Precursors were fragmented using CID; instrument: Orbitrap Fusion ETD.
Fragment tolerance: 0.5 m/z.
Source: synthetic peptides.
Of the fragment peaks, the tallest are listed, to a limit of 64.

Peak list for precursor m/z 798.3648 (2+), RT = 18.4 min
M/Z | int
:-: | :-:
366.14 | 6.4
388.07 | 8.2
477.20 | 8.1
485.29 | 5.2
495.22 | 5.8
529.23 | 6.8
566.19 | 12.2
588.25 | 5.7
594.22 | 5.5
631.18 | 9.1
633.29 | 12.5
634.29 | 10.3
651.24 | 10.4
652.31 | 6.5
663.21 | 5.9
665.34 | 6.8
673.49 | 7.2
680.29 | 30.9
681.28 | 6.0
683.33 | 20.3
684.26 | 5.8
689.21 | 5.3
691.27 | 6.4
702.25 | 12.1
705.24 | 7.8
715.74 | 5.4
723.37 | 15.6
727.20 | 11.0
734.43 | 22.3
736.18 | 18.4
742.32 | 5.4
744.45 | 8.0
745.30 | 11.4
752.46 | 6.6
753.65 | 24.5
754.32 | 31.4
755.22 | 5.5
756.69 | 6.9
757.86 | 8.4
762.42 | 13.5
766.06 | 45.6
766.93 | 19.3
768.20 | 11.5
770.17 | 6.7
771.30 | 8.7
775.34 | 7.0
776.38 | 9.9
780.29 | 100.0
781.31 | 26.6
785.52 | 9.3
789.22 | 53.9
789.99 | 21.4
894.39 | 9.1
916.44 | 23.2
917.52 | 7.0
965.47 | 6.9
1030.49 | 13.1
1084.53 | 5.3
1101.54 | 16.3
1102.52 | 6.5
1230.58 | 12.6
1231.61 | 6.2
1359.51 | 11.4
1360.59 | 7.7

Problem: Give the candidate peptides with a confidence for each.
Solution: TESGQKATLNAEEM[Oxidation]A
Conf.: 99%
Could also be: nothing close

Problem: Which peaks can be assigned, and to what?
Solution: 366.14 y(3) | 477.20 y(4)-H2O | 485.29 b(5)-H2O | 495.22 y(4) | 566.19 y(5) | 631.18 b(6) | 663.21 y(6)-NH3 | 680.29 y(6) | 681.28 y(6) isotope | 683.33 y(13)^2+ | 702.25 b(7) | 754.32 b(14)^2+ | 776.38 y(7)-NH3 | 789.22 p-H2O^2+ | 894.39 y(8) | 916.44 b(9) | 917.52 b(9) isotope | 965.47 y(9) | 1030.49 b(10) | 1084.53 b(11)-NH3 | 1101.54 b(11) | 1102.52 b(11) isotope | 1230.58 b(12) | 1231.61 b(12) isotope | 1359.51 b(13) | 1360.59 b(13) isotope

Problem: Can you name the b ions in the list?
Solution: b6, b7, b9, b10, b11, b12, b13 and b14.

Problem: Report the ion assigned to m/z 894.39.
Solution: That's y(8) at m/z 894.39, in other words the last 8 residues (TLNAEEMA), charge 1+.

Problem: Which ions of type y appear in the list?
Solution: y3, y4, y5, y6, y8, y9 and y13.